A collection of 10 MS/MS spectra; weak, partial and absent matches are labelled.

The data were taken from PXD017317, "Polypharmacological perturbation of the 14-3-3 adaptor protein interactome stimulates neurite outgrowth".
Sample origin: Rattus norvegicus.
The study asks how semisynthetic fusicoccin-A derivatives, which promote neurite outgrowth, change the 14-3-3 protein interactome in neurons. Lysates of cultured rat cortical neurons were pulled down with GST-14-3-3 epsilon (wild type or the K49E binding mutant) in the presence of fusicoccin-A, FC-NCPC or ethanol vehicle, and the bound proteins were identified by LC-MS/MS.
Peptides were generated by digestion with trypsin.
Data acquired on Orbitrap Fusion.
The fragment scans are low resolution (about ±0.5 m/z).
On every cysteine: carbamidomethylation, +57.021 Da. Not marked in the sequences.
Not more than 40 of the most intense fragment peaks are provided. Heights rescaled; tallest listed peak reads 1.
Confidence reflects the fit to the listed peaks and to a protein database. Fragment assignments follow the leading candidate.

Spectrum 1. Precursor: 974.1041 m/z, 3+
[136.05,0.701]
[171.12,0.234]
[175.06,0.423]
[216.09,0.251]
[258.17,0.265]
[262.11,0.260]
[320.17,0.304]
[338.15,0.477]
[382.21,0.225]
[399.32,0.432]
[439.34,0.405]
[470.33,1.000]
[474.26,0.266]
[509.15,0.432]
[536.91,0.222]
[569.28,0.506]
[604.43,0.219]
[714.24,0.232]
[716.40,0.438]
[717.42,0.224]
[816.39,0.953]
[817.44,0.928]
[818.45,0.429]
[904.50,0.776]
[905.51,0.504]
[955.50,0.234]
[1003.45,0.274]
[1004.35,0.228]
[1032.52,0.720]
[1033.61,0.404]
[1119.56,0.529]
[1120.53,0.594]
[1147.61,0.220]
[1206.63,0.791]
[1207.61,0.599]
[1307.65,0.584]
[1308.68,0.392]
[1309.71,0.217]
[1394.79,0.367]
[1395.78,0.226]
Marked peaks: y1 +R at 175.06, y2 +S at 262.11, y3 +H at 399.32, y4 +A at 470.33, y5 +V at 569.28, y6 +F at 716.40, y7 +T at 817.44, y8 +S at 904.50, y9 +Q at 1032.52, y10 +S at 1119.56, y11 +S at 1206.63, y12 +T at 1307.65, y13 +S at 1394.79, b3 +LSH at 338.15, b4 +T at 439.34, b7 +SST at 714.24, b10 +SSD at 1003.45, b12 +SG at 1147.61, y3-NH3 at 382.21, b3-H2O at 320.17, b11-H2O++ at 536.91, imm Y at 136.05, y6 iso1 at 717.42, y7 iso1 at 818.45, y8 iso1 at 905.51, y9 iso1 at 1033.61, y11 iso1 at 1207.61, y12 iso1 at 1308.68, y13 iso1 at 1395.78
Call: LSHTSSTSSDSGSQYSTSSQSTFVAHSR isolated at M+1
Posterior probability: 85%
Mods: none | Theoretical neutral mass: 2918.2915 Da

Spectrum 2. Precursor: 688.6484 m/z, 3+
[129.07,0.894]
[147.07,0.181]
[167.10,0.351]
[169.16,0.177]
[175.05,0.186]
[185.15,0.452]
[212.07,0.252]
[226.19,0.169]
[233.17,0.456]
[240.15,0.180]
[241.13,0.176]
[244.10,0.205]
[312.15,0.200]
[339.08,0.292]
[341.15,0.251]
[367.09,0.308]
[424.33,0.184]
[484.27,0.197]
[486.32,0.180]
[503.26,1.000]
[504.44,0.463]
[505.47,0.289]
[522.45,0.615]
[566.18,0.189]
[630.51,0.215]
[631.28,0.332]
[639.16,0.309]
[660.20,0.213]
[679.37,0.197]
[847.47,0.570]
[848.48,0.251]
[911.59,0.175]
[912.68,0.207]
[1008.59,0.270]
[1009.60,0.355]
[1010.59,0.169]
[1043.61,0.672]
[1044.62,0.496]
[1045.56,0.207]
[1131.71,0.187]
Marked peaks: y1 +R at 175.05, y5 at 503.26, y6 +K at 631.28, y8 +SE at 847.47, y8++ at 424.33, y10 +PV at 1043.61, y10++ at 522.45, y11++ +S at 566.18, y13++ +TS at 660.20, y5-NH3 at 486.32, b5-H2O at 484.27, a2 at 233.17, y2-H2O or b2-NH3 at 244.10, y8 iso1 at 848.48, y10 iso1 at 1044.62
Call: EMSGPNETSSPVSEKPSGSR isolated at M+1
Posterior probability: 80%

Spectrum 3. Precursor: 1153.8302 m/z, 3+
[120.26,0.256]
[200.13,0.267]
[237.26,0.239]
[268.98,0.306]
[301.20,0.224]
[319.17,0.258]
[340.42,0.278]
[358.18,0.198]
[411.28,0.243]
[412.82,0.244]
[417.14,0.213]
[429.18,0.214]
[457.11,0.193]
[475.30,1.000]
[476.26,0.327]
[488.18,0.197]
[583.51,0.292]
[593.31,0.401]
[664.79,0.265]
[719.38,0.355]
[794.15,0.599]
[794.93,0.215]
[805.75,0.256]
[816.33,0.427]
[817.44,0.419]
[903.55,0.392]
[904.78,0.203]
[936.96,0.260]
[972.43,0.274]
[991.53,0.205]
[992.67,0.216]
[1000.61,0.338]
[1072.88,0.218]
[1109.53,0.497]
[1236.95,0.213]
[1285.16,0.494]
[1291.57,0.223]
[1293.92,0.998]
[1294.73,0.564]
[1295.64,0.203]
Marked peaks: y3 +GSR at 319.17, y5 +GV at 475.30, y7 +ED at 719.38, y8 +P at 816.33, y27++ at 1293.92, b4 at 358.18, b5 +A at 429.18, y3-H2O at 301.20, y11-H3PO4 at 1109.53, y20-H3PO4++ at 1000.61, y27-H2O++ at 1285.16, b5-H2O at 411.28, y9 or b21-H2O++ at 903.55, y10-H3PO4 or y18++ at 972.43, imm F at 120.26, y5 iso1 at 476.26
Call: AAQSAFSIPSSGGGSGGPYGSQDSVHS(ph)SPEDGVGSR
Posterior probability: 45%
Also possible: AAQSAFSIPSSGGGSGGPYGSQDSVHSS(ph)PEDGVGSR 40%; AAQSAFSIPSSGGGSGGPYGSQDS(ph)VHSSPEDGVGSR 5%
The fragments leave the site open.

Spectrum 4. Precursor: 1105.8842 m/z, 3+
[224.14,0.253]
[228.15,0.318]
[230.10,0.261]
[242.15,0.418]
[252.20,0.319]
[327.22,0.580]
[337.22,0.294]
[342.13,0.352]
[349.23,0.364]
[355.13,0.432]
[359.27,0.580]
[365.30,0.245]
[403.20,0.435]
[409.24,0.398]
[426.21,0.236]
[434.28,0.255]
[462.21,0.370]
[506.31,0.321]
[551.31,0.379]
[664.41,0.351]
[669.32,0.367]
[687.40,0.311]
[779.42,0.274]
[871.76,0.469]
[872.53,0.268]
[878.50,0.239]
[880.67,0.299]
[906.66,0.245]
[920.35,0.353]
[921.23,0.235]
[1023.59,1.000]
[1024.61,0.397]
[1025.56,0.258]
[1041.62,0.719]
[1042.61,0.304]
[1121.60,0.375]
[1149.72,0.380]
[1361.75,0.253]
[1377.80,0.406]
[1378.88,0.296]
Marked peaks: nothing assigned
Call: no reliable match

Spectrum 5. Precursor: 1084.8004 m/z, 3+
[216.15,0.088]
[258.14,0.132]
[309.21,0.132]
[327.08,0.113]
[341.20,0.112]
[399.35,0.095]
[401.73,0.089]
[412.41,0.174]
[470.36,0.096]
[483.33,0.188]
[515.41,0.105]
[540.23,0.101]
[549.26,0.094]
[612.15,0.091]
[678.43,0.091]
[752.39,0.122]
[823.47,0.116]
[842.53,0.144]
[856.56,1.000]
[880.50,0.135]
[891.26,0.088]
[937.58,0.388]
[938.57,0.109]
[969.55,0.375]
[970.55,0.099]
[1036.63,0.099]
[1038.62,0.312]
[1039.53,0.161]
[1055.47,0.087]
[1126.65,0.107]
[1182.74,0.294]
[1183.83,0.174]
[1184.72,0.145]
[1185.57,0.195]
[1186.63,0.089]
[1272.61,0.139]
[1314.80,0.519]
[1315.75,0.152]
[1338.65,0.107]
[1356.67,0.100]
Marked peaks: y4 at 483.33, y7 +PQD at 823.47, y8 +G at 880.50, y9 +G at 937.58, y10 +T at 1038.62, y11 +F at 1185.57, y12 +S at 1272.61, b2 +TN at 216.15, y2-NH3 at 258.14, b13-H3PO4 at 1356.67, y3 or y7++ at 412.41, b16++ or y17-H2O++ at 891.26, y9 iso1 at 938.57, y10 iso1 at 1039.53, y11 iso1 at 1186.63
Call: TNSDSALHQSTMT(ph)PTQAESFTGGPQDAHQK
Posterior probability: 35%
Also possible: TNSDSALHQSTMTPT(ph)QAESFTGGPQDAHQK 10%; TNSDS(ph)ALHQSTMTPTQAESFTGGPQDAHQK 10%; TNS(ph)DSALHQSTMTPTQAESFTGGPQDAHQK 10%
The fragments leave the site open.

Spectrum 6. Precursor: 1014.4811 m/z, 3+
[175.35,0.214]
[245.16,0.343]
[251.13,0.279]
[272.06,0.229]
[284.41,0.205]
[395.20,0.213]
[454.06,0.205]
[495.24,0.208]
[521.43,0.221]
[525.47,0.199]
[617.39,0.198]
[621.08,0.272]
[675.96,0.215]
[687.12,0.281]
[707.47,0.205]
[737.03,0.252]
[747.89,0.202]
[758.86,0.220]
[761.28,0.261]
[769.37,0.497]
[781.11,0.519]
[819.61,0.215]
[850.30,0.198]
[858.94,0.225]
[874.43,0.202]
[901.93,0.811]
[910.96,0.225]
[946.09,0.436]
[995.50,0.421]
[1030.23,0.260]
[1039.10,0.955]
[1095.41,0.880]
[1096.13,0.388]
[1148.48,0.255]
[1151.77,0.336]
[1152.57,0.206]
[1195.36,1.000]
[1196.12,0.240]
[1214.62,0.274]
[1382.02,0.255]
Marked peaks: nothing assigned
Call: not identified

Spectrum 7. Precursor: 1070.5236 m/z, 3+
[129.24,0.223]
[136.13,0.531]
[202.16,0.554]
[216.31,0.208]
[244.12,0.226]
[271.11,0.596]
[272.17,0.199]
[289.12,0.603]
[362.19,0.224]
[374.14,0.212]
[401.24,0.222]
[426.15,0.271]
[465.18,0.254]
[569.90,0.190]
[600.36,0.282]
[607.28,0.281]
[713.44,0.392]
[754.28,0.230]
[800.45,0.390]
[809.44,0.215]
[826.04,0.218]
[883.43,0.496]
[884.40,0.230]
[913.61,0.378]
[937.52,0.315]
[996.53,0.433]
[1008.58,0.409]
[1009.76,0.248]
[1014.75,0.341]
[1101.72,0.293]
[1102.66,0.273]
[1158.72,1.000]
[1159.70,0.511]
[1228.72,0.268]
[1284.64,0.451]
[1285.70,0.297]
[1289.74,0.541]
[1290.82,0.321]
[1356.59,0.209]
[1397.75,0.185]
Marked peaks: y2 +PK at 244.12, y6 at 713.44, y7 +S at 800.45, y8 +L at 913.61, y9 +T at 1014.75, y10 +S at 1101.72, y11 +G at 1158.72, y12 +M at 1289.74, b2 +SN at 202.16, b3 +S at 289.12, b9 at 937.52, b10 +A at 1008.58, b12 +FE at 1284.64, b13 +L at 1397.75, y1-H2O at 129.24, b3-H2O at 271.11, y5 or b6 at 600.36, imm Y at 136.13, b10 iso1 at 1009.76, y11 iso1 at 1159.70, b12 iso1 at 1285.70, y12 iso1 at 1290.82
Call: SNSIPTHEAAFELYSGSQMGSTLSLAERPK isolated at M+1
Posterior probability: 90%
Mods: none | Theoretical neutral mass: 3207.5506 Da

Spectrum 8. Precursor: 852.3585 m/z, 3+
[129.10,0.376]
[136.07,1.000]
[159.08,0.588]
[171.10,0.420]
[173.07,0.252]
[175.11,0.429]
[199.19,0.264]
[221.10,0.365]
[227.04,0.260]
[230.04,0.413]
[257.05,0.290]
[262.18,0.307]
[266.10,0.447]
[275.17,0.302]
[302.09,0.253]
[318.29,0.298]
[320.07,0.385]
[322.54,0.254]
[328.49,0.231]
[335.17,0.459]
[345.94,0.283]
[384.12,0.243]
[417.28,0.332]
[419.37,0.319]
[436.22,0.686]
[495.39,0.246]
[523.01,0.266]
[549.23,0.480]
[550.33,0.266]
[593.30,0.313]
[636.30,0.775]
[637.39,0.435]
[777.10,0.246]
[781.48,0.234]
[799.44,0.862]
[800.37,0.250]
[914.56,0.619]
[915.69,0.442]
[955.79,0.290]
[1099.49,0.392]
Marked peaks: y1 +R at 175.11, y2 +C at 335.17, y3 +T at 436.22, y4 +L at 549.23, y4++ at 275.17, y5 +S at 636.30, y6 +Y at 799.44, y7 +D at 914.56, y9 +GQ at 1099.49, b2 +YG at 221.10, b3 +V at 320.07, b3-H2O at 302.09, imm Y at 136.07, imm W at 159.08, y6 iso1 at 800.37, y7 iso1 at 915.69
Call: YGVAGAEYWDNNDGQDYSLTCR isolated at M+1
Posterior probability: 85%
Mods: only the fixed ones | Theoretical neutral mass: 2553.0503 Da | Protein match: Protein phosphatase 1 regulatory subunit (Ppp1r3d, D3ZZ26)

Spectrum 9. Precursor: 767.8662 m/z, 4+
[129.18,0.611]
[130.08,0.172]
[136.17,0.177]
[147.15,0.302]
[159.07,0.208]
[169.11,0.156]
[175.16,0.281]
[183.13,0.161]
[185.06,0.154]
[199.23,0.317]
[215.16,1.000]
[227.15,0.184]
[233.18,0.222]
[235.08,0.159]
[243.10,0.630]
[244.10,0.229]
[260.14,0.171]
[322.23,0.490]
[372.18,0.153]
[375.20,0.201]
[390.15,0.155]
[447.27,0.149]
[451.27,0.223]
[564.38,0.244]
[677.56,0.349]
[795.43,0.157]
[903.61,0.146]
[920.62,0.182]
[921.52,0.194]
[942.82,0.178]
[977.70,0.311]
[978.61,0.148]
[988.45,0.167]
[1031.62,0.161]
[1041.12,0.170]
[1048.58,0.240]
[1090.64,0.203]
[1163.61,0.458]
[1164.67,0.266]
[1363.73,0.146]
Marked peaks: y1 +R at 175.16, y2 +F at 322.23, y3 +E at 451.27, y4 +L at 564.38, y5 +L at 677.56, y7 +NE at 920.62, y8 +Q at 1048.58, y9 +D at 1163.61, y17++ at 1041.12, y23+++ at 942.82, b2 +LE at 243.10, y8-NH3 at 1031.62, a2 at 215.16, y9 iso1 at 1164.67
Call: LEMEENQLKSEMQDAKDQNELLEFR isolated at M+1
Posterior probability: 85%
Mods: none | Theoretical neutral mass: 3066.4274 Da | Protein match: Janus kinase and microtubule-interacting protein 1 (Jakmip1, Q3SWS9)

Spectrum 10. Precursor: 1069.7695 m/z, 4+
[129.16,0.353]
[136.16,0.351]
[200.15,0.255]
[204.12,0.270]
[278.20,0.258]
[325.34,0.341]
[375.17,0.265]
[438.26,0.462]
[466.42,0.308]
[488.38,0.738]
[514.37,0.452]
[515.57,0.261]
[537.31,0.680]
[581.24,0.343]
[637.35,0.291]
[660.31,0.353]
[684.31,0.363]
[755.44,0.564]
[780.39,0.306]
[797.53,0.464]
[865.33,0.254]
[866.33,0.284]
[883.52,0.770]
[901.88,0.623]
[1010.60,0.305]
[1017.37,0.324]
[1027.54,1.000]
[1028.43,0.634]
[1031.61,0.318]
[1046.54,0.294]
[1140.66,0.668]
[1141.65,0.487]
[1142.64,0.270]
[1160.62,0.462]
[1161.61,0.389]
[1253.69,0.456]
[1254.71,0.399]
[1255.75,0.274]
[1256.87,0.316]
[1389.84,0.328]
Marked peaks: y2 +GK at 204.12, y4 +GN at 375.17, y5 +L at 488.38, y7 +GD at 660.31, y8 +H at 797.53, y10 +TE at 1027.54, y10++ at 514.37, y11 +I at 1140.66, y12 +L at 1253.69, b5 at 466.42, b6 +A at 537.31, b7 +F at 684.31, b8 +A at 755.44, b9 +Q at 883.52, b10 +Y at 1046.54, b11 +N at 1160.62, b12++ +L at 637.35, y1-H2O at 129.16, imm Y at 136.16, y10 iso1 at 1028.43, y11 iso1 at 1141.65, b11 iso1 at 1161.61, y12 iso1 at 1254.71
Call: EGAAHAFAQYNLDQFTPVKIEGYEDQVLITEHGDLGNGK isolated at M+1
Posterior probability: 45%
Also possible: EGAAHAFAQYNLDQFTPVKIEGYEDQ(deam)VLITEHGDLGNGK 20%; EGAAHAFAQYNLDQ(deam)FTPVKIEGYEDQVLITEHGDLGNGK 15%; EGAAHAFAQYN(deam)LDQFTPVKIEGYEDQVLITEHGDLGNGK 5%